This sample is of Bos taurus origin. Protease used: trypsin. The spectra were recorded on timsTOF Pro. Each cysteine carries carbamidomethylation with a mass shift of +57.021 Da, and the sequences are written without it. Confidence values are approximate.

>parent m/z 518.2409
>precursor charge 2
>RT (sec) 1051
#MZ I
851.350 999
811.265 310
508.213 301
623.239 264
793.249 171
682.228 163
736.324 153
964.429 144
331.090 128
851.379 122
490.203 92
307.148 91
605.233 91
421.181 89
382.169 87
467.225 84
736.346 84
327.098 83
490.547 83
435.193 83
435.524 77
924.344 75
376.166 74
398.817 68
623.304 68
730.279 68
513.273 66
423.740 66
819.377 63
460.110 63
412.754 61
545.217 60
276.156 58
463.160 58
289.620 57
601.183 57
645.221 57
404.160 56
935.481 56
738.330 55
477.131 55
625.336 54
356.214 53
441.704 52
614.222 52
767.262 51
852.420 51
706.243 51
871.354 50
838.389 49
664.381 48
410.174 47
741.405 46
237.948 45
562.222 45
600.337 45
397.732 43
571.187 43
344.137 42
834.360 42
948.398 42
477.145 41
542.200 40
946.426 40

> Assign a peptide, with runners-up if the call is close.
ALDLDSNCK (prob. 99%)

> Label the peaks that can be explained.
404.160  y3-NH3
421.181  y3
490.203  y4-H2O
508.213  y4
605.233  y5-H2O
623.239  y5
736.324  y6
851.350  y7
871.354  b8-H2O
946.426  y8-H2O
964.429  y8

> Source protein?
Stress-induced-phosphoprotein 1 (STIP1, Q3ZBZ8), residues 454 to 462.

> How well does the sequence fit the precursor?
The mass error is -2.9 ppm, as the calculated m/z is 518.2424.

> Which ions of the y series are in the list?
y3, y4, y5, y6, y7 and y8.

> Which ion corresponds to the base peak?
Peak m/z 851.350 -> y7: the last 7 residues (DLDSNCK), charge 1+.